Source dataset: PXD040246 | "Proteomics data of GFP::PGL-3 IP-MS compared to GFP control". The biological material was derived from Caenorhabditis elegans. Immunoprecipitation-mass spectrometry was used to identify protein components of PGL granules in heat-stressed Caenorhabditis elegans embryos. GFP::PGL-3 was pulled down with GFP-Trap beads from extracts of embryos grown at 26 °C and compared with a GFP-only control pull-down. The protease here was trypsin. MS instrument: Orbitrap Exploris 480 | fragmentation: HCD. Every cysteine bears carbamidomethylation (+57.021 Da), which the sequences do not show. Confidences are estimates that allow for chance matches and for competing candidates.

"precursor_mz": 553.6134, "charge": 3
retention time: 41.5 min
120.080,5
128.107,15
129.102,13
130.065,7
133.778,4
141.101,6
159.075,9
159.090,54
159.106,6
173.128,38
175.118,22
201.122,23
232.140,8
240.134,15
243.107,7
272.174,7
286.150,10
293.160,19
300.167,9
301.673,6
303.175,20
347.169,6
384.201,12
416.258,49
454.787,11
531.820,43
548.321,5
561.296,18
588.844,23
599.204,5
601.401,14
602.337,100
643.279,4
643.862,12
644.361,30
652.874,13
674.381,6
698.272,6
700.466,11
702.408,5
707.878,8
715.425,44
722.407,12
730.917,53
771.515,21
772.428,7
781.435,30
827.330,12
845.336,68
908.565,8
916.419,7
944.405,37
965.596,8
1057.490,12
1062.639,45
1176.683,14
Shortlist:
#1 VFHGSDSDVLWLQR (99%)
Molecular formula: C75H111N21O22
Monoisotopic mass: 1657.8213 Da
Share of listed intensity explained: 46%
Cleavages seen: 8 of 13
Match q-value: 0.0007
Source protein: Exosome complex component 10 homolog (crn-3, G5EBX6)
Residues: 354-367
Organism: Caenorhabditis elegans
Residues the ladder does not order: V1-H3, G4-D6, S7-D8
Peak identities: 120.080: imm(F), 159.090: imm(W), 175.118: y1+, 272.174: int. LW-CO, 286.150: y2-NH3+, 293.160: y4-NH3++, 300.167: int. LW, 301.673: y4++, 303.175: y2+, 384.201: b3+, 416.258: y3+, 602.337: y4+, 643.279: b6+, 715.425: y5+, 827.330: b8-H2O+, 845.336: b8+, 944.405: b9+, 1057.490: b10+